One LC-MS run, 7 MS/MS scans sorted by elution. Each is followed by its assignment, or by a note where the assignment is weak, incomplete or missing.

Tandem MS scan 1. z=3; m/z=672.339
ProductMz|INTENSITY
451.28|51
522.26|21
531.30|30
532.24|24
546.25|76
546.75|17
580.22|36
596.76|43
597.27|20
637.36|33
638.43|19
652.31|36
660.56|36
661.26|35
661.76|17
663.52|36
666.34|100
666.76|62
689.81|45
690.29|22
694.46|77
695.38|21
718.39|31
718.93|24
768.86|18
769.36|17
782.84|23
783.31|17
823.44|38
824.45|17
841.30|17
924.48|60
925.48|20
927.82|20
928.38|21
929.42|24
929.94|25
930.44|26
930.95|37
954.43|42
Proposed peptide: [TMTpro]-C[Carbamidomethyl]N[Deamidated]TC[Carbamidomethyl]IHTEGWK[TMTpro]
Certainty: confident, 98%
Close rivals: none
Modifications: a TMTpro tag on the N-terminus, carbamidomethylation on C1, deamidation on N2, carbamidomethylation on C4 and a TMTpro tag on K11 | Backbone bonds with an ion: 8 of 10 | Protein match: Prostate and testis expressed 4 (PATE4, G7NCX6)
Annotated peaks:
451.28	y1
531.30	y6^2
546.25	b6^2
580.22	b2
596.76	b7^2
637.36	y2
661.26	b8^2
666.34	parent-18^3
689.81	b9^2
694.46	y3
695.38	y3 iso1
718.39	y9^2
782.84	b10^2
823.44	y4
824.45	y4 iso1
841.30	b4
924.48	y5
925.48	y5 iso1
954.43	b5

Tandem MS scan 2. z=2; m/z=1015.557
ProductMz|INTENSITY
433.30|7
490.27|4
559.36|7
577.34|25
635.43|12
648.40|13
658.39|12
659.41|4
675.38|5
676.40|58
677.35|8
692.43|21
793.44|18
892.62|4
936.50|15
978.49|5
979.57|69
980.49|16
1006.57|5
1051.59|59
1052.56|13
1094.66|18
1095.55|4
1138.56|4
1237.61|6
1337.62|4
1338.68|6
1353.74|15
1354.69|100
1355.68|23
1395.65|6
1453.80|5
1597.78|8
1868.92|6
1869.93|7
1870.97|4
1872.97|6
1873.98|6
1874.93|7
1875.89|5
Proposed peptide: [TMTpro]-QGSVPYN[Deamidated]SVTGPSK[TMTpro]
Certainty: confident, 99%
Close rivals: none
Modifications: a TMTpro tag on the N-terminus, deamidation on N7 and a TMTpro tag on K14 | Backbone bonds with an ion: 10 of 13
Annotated peaks:
490.27	b2
559.36	b3-18
577.34	b3
635.43	y3
648.40	a4
658.39	b4-18
675.38	y4-17
676.40	b4
677.35	b4 iso1
692.43	y4
793.44	y5
892.62	y6
936.50	b6
979.57	y7
980.49	y7 iso1
1006.57	parent-18^2
1051.59	b7
1052.56	b7 iso1
1094.66	y8
1095.55	y8 iso1
1138.56	b8
1237.61	b9
1337.62	y10-17
1338.68	b10
1354.69	y10
1355.68	y10 iso1
1395.65	b11
1453.80	y11
1597.78	y13

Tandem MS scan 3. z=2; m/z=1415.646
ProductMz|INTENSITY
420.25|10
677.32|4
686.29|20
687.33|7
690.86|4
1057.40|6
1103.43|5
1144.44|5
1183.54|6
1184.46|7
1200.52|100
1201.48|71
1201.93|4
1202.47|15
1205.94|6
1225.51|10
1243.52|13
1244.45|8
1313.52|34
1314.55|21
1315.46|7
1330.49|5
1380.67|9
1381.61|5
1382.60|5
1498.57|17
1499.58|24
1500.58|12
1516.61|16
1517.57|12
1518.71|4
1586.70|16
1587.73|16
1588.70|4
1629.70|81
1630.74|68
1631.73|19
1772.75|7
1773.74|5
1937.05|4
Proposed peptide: [TMTpro]-DPC[Carbamidomethyl]GC[Carbamidomethyl]YSVSSVLPGC[Carbamidomethyl]AEPWNNR picked at isotope +1
Certainty: likely, 75%
Close rivals: [TMTpro]-DPC[Carbamidomethyl]GC[Carbamidomethyl]YSVSSVLPGC[Carbamidomethyl]AEPWNN[Deamidated]R (unlikely, 5%); [TMTpro]-DPC[Carbamidomethyl]GC[Carbamidomethyl]YSVSSVLPGC[Carbamidomethyl]AEPWN[Deamidated]NR (unlikely, 5%)
Annotated peaks for the first candidate:
420.25	b1
677.32	b3
686.29	y5
687.33	y5 iso1
1057.40	b6
1103.43	y9
1144.44	b7
1183.54	y10-17
1200.52	y10
1201.48	y10 iso1
1205.94	y21^2
1225.51	b8-18
1243.52	b8
1244.45	b8 iso1
1313.52	y11
1314.55	y11 iso1
1330.49	b9
1498.57	b11-18
1499.58	y13
1500.58	y13 iso1
1516.61	b11
1517.57	b11 iso1
1586.70	y14
1587.73	y14 iso1
1629.70	b12
1630.74	b12 iso1
1772.75	y16
1773.74	y16 iso1

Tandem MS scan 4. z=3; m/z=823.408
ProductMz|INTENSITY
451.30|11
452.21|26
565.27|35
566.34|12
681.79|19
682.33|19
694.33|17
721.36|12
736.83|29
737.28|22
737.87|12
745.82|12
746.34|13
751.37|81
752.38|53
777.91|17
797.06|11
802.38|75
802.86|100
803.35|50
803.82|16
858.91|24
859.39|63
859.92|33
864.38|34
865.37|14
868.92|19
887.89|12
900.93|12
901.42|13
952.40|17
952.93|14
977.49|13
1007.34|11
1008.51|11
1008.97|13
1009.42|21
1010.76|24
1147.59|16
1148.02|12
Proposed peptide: [TMTpro]-AVYTC[Carbamidomethyl]N[Deamidated]EGYQLLGEINYR
Certainty: possible, 55%
Close rivals: [TMTpro]-AVYTC[Carbamidomethyl]NEGYQ[Deamidated]LLGEINYR (unlikely, 25%)
Annotated peaks for the first candidate:
452.21	y3
565.27	y4
566.34	y4 iso1
682.33	b9^2
694.33	y5
721.36	b4-18
737.28	b10-18^2
746.34	b10^2
751.37	y6
802.86	b11^2
859.39	b12^2
864.38	y7
887.89	b13^2
952.40	b14^2
977.49	y8
1008.97	b15^2
1147.59	b17^2

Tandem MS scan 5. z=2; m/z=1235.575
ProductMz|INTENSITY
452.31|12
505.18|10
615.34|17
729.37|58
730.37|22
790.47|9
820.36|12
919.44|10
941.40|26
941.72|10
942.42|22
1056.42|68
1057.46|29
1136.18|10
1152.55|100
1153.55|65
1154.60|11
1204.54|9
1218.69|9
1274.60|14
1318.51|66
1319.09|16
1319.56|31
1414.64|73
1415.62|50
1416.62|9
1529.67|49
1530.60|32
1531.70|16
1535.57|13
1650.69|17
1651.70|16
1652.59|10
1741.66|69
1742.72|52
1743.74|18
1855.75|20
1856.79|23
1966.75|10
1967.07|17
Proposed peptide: [TMTpro]-FYNPDDFDSFQTAISENR
Certainty: probable, 90%
Close rivals: none
Modifications: a TMTpro tag on the N-terminus | Backbone bonds with an ion: 8 of 17
Annotated peaks:
452.31	b1
505.18	y4
615.34	b2
729.37	b3
730.37	b3 iso1
790.47	y7
919.44	y16-18^2
941.40	b5
1056.42	b6
1057.46	b6 iso1
1152.55	y10
1153.55	y10 iso1
1318.51	b8
1414.64	y12
1415.62	y12 iso1
1529.67	y13
1530.60	y13 iso1
1535.57	b10-17
1741.66	y15
1742.72	y15 iso1
1855.75	y16
1856.79	y16 iso1

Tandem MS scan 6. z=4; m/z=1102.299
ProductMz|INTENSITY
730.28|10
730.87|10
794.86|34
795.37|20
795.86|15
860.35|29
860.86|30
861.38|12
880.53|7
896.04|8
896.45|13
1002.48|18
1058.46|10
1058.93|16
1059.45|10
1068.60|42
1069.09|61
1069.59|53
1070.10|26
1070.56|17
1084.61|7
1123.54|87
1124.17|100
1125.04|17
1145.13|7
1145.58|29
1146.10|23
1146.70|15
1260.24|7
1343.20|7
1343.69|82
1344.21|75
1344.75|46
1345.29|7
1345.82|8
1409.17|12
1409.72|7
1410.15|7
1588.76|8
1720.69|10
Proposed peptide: [TMTpro]-SHC[Carbamidomethyl]LAEVEN[Deamidated]DEMPADLPSLAADYVESK[TMTpro]DVC[Carbamidomethyl]K[TMTpro]
Certainty: likely, 65%
Close rivals: [TMTpro]-SHC[Carbamidomethyl]LAEVENDEMPADLPSLAADYVESK[TMTpro]DVC[Carbamidomethyl]K[TMTpro] picked at isotope +1 (unlikely, 10%)
Annotated peaks for the first candidate:
730.87	b10^2
795.37	b11^2
860.86	b12^2
896.45	y19^3
1002.48	b6 or b15^2
1058.93	b16^2
1084.61	b7-17
1145.58	y15^2
1343.69	y19^2
1588.76	y23^2
1720.69	b12

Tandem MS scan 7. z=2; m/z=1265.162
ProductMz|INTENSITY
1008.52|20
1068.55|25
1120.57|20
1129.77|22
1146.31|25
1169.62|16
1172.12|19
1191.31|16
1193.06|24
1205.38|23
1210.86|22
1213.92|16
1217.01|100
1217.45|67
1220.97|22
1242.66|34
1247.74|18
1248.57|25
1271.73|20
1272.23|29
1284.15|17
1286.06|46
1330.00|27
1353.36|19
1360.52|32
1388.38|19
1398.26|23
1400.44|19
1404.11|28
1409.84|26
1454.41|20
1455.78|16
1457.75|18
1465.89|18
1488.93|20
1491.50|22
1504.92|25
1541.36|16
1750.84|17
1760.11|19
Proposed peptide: [TMTpro]-LYGSEAFATDFQDSAVAK[TMTpro] picked at isotope +1
Certainty: unlikely, 25%
Close rivals: none
Annotated peaks:
1169.62	y8

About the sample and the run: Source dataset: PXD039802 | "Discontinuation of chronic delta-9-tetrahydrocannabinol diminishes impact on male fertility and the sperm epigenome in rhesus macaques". organism=Macaca mulatta. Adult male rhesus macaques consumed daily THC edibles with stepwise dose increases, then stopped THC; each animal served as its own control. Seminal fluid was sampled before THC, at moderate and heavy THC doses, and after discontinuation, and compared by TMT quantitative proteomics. Experimental condition: run type: fraction series; material: seminal fluid; mixed conditions: pre-THC, moderate THC, heavy THC and post-discontinuation samples plus pooled reference. Digestion enzyme: trypsin. The data come from Orbitrap Fusion. The fragment scans are low resolution (about ±0.5 m/z).